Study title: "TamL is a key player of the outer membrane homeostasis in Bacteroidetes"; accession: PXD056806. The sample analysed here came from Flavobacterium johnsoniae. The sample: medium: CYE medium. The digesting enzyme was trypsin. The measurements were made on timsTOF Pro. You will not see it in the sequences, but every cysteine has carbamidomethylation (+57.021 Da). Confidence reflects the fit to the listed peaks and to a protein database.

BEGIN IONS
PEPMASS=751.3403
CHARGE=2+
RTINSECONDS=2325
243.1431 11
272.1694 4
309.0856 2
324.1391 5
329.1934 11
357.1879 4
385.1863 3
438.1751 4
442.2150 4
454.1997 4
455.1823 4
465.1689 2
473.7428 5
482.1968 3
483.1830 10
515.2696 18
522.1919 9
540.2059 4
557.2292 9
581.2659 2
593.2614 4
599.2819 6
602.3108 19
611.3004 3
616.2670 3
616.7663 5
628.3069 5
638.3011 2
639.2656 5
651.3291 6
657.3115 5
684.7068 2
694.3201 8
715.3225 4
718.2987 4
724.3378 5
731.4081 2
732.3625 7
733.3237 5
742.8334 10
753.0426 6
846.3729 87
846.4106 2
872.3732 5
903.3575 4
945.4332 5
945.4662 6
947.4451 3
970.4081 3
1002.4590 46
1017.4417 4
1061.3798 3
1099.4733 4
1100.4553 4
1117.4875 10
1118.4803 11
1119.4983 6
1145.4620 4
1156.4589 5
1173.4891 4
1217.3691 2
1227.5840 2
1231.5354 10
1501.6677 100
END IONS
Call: GGGVNDGVDESWGPR - very high, 99%
Modified residues: none; Intensity explained: 69%; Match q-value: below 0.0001; Observed mass: 1500.666 Da; Residues whose order the peaks leave open: G3-V4, D9-E10, P14-R15
Marked peaks:
y2	272.1694
y3	329.1934
y4	515.2696
y5	602.3108
y7	846.3729
y8	945.4332
y9	1002.4590
y10	1117.4875
y11	1231.5354
y11 2+	616.2670
y13 2+	694.3201
b5	385.1863
b7	557.2292
b12	1173.4891
y10-H2O	1099.4733
y10-NH3	1100.4553
b6-H2O	482.1968
b6-NH3	483.1830
b7-NH3	540.2059
b8-H2O	638.3011
b8-NH3	639.2656
b12-NH3	1156.4589
a5	357.1879
precursor-NH3 2+	742.8334
precursor	1501.6677